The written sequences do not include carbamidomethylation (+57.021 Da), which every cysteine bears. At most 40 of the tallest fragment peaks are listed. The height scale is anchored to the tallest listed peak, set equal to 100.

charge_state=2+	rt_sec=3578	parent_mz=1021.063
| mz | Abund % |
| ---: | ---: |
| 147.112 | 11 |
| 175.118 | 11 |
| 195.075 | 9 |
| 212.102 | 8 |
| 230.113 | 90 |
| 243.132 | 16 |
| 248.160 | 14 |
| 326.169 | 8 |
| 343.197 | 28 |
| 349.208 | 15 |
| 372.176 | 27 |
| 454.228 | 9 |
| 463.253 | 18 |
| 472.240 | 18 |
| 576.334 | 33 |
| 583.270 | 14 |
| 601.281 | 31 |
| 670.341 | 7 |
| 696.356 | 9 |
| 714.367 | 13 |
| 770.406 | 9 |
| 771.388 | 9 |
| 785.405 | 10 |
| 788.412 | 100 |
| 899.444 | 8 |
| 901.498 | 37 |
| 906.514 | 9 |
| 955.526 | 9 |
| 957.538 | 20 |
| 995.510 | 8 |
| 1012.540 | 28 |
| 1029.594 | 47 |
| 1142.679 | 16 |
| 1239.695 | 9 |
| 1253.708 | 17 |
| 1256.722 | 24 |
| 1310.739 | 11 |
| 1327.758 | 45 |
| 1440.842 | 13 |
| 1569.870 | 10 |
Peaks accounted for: y1 147.11 | b2-H2O 212.10 | b2 230.11 | internal LE 243.13 | y2 248.16 | b3-NH3 326.17 | b3 343.20 | y3 349.21 | internal LEE 372.18 | b4-H2O 454.23 | y4 463.25 | b4 472.24 | y5 576.33 | b5-H2O 583.27 | b5 601.28 | b6-H2O 696.36 | b6 714.37 | y7-H2O 770.41 | y7-NH3 771.39 | b7 785.41 | y7 788.41 | b8 899.44 | y8 901.50 | y16++ 906.51 | b9-NH3 995.51 | b9 1012.54 | y9 1029.59 | y10 1142.68 | y11-NH3 1239.70 | b11 1253.71 | y11 1256.72 | y12-NH3 1310.74 | y12 1327.76 | y13 1440.84 | y14 1569.87
Possible peptides:
1) TQLEEIANIKLPDLNTTK (confidence 99%)
Modifications: none
Elemental formula: C89H153N23O31
Theoretical neutral mass: 2040.1103 Da
Share of listed intensity explained: 93%
Bond coverage: 15 of 17
Protein match: Large ribosomal subunit protein uL11c (rpl11, A0T0C2)
Protein positions: 103-120
Organism: Phaeodactylum tricornutum
Measured neutral mass: 2040.111 Da
Stretches of unproven order: T1-Q2, P12-D13

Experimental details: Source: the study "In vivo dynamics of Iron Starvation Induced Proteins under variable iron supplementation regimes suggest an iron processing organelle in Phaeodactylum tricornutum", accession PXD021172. Taxon: Phaeodactylum tricornutum. The study follows the in vivo localisation of fluorescently tagged iron starvation induced proteins in the diatom Phaeodactylum tricornutum under different iron sources and iron status. A global proteomic analysis compared iron-deficient cells with iron-deficient cells exposed to the siderophore-analogue gallium-desferrichrome (Ga(III)-DFCH) to identify cellular responses to siderophores. The sample: material: cells. Proteolysis was carried out with trypsin. Tandem mass spectra were obtained on Q Exactive Plus.